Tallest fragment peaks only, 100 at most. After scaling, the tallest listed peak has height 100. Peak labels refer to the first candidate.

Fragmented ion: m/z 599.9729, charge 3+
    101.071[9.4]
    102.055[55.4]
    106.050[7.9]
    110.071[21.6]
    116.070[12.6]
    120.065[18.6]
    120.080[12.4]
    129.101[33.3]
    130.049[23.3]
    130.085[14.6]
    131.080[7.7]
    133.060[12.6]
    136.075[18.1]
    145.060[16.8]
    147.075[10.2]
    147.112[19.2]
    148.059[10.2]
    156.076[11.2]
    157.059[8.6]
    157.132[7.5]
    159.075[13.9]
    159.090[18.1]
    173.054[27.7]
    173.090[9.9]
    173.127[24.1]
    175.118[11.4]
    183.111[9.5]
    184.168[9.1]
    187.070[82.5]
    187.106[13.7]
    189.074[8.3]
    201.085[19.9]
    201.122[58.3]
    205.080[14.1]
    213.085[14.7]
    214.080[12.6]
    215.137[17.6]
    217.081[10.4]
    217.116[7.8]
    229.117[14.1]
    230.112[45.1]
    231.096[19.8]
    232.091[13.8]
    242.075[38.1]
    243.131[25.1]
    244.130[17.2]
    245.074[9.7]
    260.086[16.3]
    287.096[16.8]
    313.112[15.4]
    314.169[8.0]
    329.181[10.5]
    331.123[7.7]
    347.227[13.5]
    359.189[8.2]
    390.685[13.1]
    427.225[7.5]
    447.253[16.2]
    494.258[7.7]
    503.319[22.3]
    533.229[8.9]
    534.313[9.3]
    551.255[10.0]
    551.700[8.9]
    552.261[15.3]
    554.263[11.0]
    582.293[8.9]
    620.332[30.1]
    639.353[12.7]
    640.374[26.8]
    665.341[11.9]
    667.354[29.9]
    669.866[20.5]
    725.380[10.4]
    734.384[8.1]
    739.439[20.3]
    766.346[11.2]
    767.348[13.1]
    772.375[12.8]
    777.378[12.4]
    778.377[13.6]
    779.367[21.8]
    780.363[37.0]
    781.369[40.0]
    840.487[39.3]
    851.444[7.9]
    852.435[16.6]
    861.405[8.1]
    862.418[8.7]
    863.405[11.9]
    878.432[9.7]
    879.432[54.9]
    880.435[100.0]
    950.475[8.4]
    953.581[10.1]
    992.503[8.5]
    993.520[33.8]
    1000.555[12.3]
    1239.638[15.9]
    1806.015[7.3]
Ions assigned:
mz,ion
147.112,y1+
347.227,y3+
503.319,y5+
640.374,y6+
739.439,y7+
840.487,y8+
953.581,y9+
534.313,y10++
620.332,y12++
669.866,y13++
734.384,y14++
173.054,b2+
260.086,b3+
331.123,b4+
129.101,y1-H2O+
130.085,y1-NH3+
215.137,y4-NH3++
725.380,y14-H2O++
242.075,b3-H2O+
313.112,b4-H2O+
145.060,a2+
232.091,a3+
244.130,int. GVS
287.096,int. GDN
329.181,int. NLT
102.055,immonium E
110.071,immonium H
Peptide call: DGSAEVGDNLTVHGVSLK
P(correct): 99%
Alternatives: none found
Chemical formula: C75H124N22O29
Calculated monoisotopic mass: 1796.8905 Da
Precursor mass error: +3.6 ppm
Bonds covered: 13 of 17
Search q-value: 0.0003
Protein: ABC transporter permease (GXM18_24930, A0ABX6JI24)
Protein positions: 146-163
Taxon: Blautia producta
Observed mass: 1796.897 Da
Order taken from the database: D1-G2, G7-D8, G14-V15, S16-L17

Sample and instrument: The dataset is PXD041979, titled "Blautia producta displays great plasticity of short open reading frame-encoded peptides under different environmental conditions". Organism: Blautia producta ATCC 27340 = DSM 2950. These conditions combined YCFA or BHI medium, different pH values and supplements (yeast extract, short-chain fatty acids or LPS). Full proteomes and low-molecular-weight fractions (after acidic or basic depletion of large proteins) were analysed by bottom-up proteomics, and two conditions were also analysed by top-down proteomics. Conditions of this sample: strain: DSM 2950; genome: CP039126; material: cells; time: exponential phase; medium: YCFA; extract: low-molecular-weight fraction, basic depletion (ACN/TEAB). Protease for the digest: trypsin. Acquired with HCD fragmentation.